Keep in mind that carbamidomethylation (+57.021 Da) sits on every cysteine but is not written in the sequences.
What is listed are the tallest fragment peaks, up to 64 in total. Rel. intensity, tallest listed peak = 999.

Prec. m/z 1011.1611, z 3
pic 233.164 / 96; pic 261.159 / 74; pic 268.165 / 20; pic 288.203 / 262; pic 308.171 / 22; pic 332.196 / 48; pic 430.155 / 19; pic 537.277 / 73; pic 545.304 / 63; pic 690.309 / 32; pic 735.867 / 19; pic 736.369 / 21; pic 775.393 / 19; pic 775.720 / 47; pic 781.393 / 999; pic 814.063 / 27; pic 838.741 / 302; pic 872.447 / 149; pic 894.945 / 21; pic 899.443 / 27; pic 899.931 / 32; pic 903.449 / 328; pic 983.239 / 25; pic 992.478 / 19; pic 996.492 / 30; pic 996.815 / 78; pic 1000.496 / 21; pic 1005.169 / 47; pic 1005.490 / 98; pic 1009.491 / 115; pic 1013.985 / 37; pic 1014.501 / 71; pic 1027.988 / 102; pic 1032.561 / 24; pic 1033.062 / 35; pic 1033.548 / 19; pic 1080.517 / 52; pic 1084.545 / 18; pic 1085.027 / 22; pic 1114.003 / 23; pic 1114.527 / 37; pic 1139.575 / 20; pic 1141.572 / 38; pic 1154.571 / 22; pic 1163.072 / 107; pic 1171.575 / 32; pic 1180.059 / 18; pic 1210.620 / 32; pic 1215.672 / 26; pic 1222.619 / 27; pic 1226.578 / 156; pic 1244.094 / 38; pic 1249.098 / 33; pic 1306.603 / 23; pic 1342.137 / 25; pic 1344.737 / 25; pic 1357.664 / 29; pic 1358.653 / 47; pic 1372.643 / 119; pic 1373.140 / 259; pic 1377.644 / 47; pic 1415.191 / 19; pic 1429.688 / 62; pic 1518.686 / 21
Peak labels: 288.20 y2 +LR, 545.30 y4 +QE, 775.39 y6 +TE, 872.45 y7 +P, 903.45 y15 2+, 1009.49 y17 2+ +PD, 1171.58 y20 2+ +PAR, 261.16 b2 +FL, 332.20 b3 +A, 690.31 b7, 1014.50 b10 +PAR, 1226.58 b12 +PD, 1080.52 b20 2+, 1244.09 b23 2+ +PTE, 1372.64 b25 2+ +QE, 1139.58 y9-NH3, 1210.62 y10-NH3, 1163.07 y20-NH3 2+, 1249.10 y22-NH3 2+, 1306.60 y23-NH3 2+, 1342.14 y24-NH3 2+, 1377.64 y25-NH3 2+, 996.49 b10-H2O, 233.16 a2, 1005.49 prec-NH3 3+, 537.28 internal PARPD, 1373.14 b25 2+ M+1
Likeliest peptide: FLAADGDPARPDGSWTFAQRPTEQELR, 90%
Modifications: none
Formula: C133H199N39O43
Monoisotopic mass: 3030.4584 Da
Error: +1.0 ppm
Intensity explained: 50%
Backbone bonds with an ion: 9 of 26
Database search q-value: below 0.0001
Organism: Homo sapiens
Measured neutral mass: 3030.461 Da
Residues the ladder does not order: F1-L2, A4-D7, P8-R10, P11-D12, G13-R20, T22-E23, Q24-E25, L26-R27

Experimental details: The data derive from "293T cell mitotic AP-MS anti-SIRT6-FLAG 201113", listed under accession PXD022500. This sample is of Homo sapiens origin. Recorded for this sample: strain: HEK293T; material: cells; treatment: paclitaxel (mitotic arrest); time: mitosis; medium: DMEM with 10% fetal bovine serum; extract: anti-FLAG immunoprecipitation, in-gel digest. Enzymatic digestion was performed using trypsin. Spectra were recorded on Q Exactive HF using HCD fragmentation.